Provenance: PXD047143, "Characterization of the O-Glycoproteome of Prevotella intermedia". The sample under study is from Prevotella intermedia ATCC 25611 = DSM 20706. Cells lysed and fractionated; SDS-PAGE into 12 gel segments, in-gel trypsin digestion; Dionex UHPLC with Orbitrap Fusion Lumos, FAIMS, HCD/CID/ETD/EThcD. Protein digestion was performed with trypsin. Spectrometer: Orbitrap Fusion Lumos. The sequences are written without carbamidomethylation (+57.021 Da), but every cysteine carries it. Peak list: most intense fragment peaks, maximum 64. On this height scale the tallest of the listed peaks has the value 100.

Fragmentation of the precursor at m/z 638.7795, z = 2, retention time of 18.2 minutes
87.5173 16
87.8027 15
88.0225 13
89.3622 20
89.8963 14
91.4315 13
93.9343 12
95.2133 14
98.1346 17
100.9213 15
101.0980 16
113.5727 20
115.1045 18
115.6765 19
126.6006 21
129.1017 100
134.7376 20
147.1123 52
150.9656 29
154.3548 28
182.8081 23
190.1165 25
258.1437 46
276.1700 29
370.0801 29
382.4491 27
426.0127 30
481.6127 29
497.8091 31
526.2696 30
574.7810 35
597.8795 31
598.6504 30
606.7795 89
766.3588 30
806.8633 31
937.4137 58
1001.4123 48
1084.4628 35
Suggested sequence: KM[Oxidation]TTM[Oxidation]NFDEK
Confidence in the match: 60%
Precursor neutral mass: 1275.544 Da
Peaks accounted for:
mz,ion
129.1017,y1-H2O
606.7795,parent-CH4SO++
937.4137,b8-CH4SO
147.1123,y1
1001.4123,b8
258.1437,y2-H2O
1084.4628,y9-CH4SO